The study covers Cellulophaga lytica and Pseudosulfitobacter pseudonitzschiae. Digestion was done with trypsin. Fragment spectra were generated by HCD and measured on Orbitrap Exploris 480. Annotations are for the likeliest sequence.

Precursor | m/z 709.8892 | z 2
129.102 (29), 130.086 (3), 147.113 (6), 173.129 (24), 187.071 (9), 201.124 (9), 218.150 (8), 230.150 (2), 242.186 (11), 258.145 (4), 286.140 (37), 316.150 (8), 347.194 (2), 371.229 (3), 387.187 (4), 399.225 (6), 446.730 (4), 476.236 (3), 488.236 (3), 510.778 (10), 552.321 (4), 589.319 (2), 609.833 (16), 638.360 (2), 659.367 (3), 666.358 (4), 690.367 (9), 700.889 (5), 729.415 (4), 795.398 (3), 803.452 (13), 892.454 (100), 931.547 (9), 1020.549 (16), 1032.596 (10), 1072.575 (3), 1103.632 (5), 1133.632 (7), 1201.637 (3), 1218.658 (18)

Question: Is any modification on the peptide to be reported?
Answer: Negative.

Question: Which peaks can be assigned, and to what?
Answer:
147.113: y1
218.150: y2
347.194: y3
476.236: y4
589.319: y5
690.367: y6
803.452: y7
931.547: y8
1032.596: y9
1103.632: y10
552.321: y10 2+
1218.658: y11
609.833: y11 2+
659.367: y12 2+
201.124: b2
316.150: b3
387.187: b4
488.236: b5
729.415: b7
1201.637: b11
129.102: y1-H2O
130.086: y1-NH3
173.129: a2
700.889: precursor-H2O 2+
187.071: internal DA
230.150: internal TK
242.186: internal KI
286.140: internal VDA

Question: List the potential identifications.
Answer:
- TVDATKITLEEAK (confident, 99%)

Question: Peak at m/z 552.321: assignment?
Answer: The m/z 552.321 peak is y10 2+, meaning the last 10 residues (ATKITLEEAK), charge 2+.